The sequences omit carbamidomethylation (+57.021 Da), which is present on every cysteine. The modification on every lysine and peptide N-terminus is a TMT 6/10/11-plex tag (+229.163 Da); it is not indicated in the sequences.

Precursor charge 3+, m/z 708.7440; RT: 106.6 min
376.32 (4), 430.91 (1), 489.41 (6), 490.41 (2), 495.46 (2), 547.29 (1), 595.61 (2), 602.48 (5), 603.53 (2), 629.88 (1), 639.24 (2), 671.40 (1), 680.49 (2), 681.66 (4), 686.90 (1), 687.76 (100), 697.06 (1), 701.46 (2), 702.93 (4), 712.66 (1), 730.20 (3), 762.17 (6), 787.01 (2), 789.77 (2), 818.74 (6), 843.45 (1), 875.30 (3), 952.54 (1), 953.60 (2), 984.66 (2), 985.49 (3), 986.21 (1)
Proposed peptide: TFRPEEISSM(ox)VLIK [firm, 99%]
Theoretical neutral mass: 2123.2066 Da | Precursor mass error: +1.7 ppm | Explained intensity: 22% | Bond coverage: 4 of 13 | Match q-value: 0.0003 | Observed mass: 2123.210 Da
Annotation: 376.32 (y1); 489.41 (y2); 602.48 (y3); 495.46 (b6^2); 762.17 (b11^2); 818.74 (b12^2); 875.30 (b13^2); 702.93 (prec-18^3); 490.41 (y2 M+1); 603.53 (y3 M+1)

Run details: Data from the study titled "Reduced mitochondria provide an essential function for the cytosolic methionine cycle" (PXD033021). Sample source (organism): Paratrimastix pyriformis. Experimental condition: material: cells; tmt channels: differential centrifugation subcellular fractions (LOPIT). Proteins were cut into peptides with trypsin. The peptide ions were fragmented by CID; the mass spectrometer was Orbitrap Fusion. Low-resolution MS/MS; allow 0.5 m/z on fragment masses.